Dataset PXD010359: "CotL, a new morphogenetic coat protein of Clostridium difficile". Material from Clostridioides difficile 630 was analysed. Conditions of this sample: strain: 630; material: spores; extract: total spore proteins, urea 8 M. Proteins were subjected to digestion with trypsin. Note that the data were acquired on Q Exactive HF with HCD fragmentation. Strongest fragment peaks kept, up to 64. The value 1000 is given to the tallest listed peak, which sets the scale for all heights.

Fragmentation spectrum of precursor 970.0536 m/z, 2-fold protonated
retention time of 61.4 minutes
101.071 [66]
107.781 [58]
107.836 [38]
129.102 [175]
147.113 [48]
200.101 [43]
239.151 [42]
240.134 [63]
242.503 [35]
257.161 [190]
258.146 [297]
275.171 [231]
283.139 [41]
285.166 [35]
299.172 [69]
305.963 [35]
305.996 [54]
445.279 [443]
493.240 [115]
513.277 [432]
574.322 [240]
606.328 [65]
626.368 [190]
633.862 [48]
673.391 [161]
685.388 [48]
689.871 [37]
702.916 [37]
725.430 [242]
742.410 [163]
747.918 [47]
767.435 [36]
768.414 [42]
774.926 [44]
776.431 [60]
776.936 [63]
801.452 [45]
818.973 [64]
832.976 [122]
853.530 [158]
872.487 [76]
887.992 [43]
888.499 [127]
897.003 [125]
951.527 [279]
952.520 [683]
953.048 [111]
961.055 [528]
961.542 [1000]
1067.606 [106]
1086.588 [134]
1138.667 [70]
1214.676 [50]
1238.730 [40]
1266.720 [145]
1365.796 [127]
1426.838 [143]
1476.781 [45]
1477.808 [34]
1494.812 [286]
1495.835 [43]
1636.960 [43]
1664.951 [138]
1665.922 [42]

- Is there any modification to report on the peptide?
  No modification to report.

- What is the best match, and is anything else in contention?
  QRLDIVKDVAQVEGIQK [almost certain]

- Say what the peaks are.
  961.542 = prec-17^2; 961.055 = prec-18^2; 445.279 = y4; 513.277 = b4; 258.146 = y2-17; 1494.812 = b13; 951.527 = b8-17; 725.430 = b6; 574.322 = y5; 275.171 = y2; 257.161 = y2-18; 626.368 = b5; 129.102 = y1-18; 673.391 = y6; 853.530 = b7; 1266.720 = b11; 1426.838 = y13; 1664.951 = b15; 1086.588 = y10; 888.499 = b16-17^2; 1365.796 = b12; 897.003 = b16^2; 832.976 = b15^2; 1067.606 = b9; 872.487 = y8; 1138.667 = b10; 299.172 = int. VAQ; 101.071 = a1; 818.973 = y15-18^2; 776.936 = b14^2 iso1; 776.431 = b14^2; 1214.676 = y11; 633.862 = b11^2; 147.113 = y1; 747.918 = b13^2; 801.452 = y7; 887.992 = b16-18^2; 1238.730 = a11; 767.435 = b14-18^2; 285.166 = b2; 1477.808 = b13-17

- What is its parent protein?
  Spore coat protein (sipL, Q181G7), residues 137 to 153.

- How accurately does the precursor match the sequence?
  +1.5 ppm, based on a calculated m/z of 970.0522.

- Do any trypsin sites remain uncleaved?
  2 altogether: after R2 and K7.